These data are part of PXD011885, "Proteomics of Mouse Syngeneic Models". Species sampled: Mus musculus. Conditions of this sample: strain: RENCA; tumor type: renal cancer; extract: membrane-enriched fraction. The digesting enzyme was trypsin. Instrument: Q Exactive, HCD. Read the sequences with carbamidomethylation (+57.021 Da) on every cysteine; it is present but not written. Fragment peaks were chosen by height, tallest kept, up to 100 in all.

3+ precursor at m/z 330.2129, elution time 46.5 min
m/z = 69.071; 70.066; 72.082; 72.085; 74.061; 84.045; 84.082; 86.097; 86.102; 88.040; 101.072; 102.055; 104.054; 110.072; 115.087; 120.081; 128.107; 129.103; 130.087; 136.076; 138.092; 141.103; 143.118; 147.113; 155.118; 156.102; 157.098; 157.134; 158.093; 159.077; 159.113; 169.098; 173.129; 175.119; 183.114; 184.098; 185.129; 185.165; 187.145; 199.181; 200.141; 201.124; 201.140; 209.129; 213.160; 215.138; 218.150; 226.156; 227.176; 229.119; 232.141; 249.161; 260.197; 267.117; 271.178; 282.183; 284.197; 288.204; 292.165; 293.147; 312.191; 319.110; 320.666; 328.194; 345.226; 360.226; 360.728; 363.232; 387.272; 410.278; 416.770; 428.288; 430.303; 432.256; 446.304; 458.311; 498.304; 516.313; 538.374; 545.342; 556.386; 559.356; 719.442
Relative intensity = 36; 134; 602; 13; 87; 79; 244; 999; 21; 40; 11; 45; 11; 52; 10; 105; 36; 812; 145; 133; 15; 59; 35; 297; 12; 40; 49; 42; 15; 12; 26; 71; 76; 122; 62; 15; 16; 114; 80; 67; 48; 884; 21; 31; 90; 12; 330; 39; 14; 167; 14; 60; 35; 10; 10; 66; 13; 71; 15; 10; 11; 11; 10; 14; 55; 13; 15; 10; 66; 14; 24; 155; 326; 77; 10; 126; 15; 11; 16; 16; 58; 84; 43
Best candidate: GVIYKPAIK, probability 99%
Formula: C48H81N11O11 | Calculated monoisotopic mass: 987.6117 Da | Precursor neutral mass: 987.617 Da
Marked peaks:
86.097 → imm L/I
129.103 → a2
72.082 → imm V
147.113 → y1
84.082 → imm K-NH3
428.288 → y4
130.087 → y1-NH3
70.066 → imm P
136.076 → imm Y
185.165 → VI-CO internal
213.160 → VI internal
74.061 → y1(2+)
169.098 → PA internal
282.183 → PAI internal
141.103 → PA-CO internal
556.386 → y5
157.098 → b2
719.442 → y6
157.134 → AI-CO internal
226.156 → KP internal
260.197 → y2
416.770 → y7(2+)
185.129 → AI internal
292.165 → YK internal
410.278 → y4-H2O
360.226 → y6(2+)